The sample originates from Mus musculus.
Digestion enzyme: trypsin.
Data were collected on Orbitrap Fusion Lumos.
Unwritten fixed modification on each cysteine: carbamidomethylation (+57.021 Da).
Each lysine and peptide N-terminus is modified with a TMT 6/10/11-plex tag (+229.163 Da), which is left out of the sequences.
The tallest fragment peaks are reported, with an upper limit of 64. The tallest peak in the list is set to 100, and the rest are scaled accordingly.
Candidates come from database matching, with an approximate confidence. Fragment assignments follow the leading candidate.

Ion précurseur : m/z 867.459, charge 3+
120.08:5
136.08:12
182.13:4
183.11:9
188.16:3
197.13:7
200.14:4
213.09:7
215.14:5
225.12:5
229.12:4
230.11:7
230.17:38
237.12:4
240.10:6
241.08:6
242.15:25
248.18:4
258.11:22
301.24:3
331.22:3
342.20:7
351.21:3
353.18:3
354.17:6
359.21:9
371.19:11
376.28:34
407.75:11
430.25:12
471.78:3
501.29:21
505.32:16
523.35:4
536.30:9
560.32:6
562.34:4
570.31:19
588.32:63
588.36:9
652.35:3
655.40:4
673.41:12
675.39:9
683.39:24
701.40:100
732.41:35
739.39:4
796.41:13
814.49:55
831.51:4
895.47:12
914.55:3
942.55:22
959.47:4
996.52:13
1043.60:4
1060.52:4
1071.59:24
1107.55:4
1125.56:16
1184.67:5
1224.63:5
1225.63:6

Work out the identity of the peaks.
y1 +K at 376.28, y2 +E at 505.32, y3 +M[Oxidation] at 652.35, y4 +S at 739.39, y5 +G at 796.41, y6 +Y at 959.47, y7 +T at 1060.52, b1 +E at 359.21, b2 +A at 430.25, b3 +A at 501.29, b4 +S at 588.32, b5 +I at 701.40, b6 +L at 814.49, b7 +Q at 942.55, b8 +E at 1071.59, b9 +L at 1184.67, y3-CH4SO at 588.36, y4-CH4SO at 675.39, y5-CH4SO at 732.41, y6-CH4SO at 895.47, y7-CH4SO at 996.52, y8-CH4SO at 1125.56, y9-CH4SO at 1224.63, b4-H2O at 570.31, b5-H2O at 683.39, a1 at 331.22, a4 at 560.32, a5 at 673.41, a7 at 914.55, a8 at 1043.60, internal-VE at 229.12, internal-AAS at 230.11, internal-QE-H2O at 240.10, internal-LQ at 242.15, internal-QE at 258.11, internal-LQE-H2O at 353.18, internal-LQE at 371.19, imm(Y) at 136.08, tag ion at 230.17, y9-CH4SO 13C at 1225.63

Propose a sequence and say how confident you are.
EAASILQELQVETYGSM[Oxidation]EK (0.99)

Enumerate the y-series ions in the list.
y1, y2, y3, y4, y5, y6 and y7.

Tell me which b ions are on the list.
b1, b2, b3, b4, b5, b6, b7, b8 and b9.

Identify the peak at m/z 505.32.
Identity of m/z 505.32: y2 - the last 2 residues (EK), charge 1+.

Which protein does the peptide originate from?
26S proteasome non-ATPase regulatory subunit 12 (Psmd12, Q9D8W5), residues 161 to 179.